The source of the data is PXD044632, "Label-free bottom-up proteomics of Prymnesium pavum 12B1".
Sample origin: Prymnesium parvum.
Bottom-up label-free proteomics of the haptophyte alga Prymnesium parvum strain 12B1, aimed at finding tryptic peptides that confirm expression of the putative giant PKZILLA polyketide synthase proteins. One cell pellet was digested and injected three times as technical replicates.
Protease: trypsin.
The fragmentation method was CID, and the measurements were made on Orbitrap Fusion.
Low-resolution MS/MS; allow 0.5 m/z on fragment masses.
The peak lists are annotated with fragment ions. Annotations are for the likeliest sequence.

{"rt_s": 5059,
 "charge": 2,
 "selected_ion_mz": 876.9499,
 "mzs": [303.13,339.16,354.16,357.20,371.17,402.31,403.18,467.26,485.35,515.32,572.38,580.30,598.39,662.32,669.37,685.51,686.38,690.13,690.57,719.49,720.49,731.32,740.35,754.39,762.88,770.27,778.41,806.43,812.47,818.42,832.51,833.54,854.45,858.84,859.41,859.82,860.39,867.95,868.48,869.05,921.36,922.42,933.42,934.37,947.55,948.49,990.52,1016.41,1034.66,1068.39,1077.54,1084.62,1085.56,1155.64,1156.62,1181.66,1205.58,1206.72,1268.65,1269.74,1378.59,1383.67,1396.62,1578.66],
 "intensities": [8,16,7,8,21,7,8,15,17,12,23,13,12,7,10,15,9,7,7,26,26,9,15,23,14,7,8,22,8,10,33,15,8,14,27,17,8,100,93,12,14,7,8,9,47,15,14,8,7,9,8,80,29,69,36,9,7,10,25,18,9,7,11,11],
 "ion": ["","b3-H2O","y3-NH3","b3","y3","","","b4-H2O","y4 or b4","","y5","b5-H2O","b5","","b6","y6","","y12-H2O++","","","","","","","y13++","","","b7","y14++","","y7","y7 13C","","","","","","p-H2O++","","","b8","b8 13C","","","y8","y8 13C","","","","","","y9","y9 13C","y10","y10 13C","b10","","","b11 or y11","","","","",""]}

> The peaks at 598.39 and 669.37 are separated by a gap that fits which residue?
The gap amounts to 70.98; the matching residue is alanine (A) at residue mass 71.04.

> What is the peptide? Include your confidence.
EVQQLAHDFLSNPVR
Confidence in the match: 99%

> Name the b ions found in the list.
b3, b5, b6, b7, b8 and b10.

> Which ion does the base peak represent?
At m/z 867.95 the ion is p-H2O++, which denotes the whole peptide after loss of water.

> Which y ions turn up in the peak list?
y3, y5, y6, y7, y8, y9, y10, y13 and y14.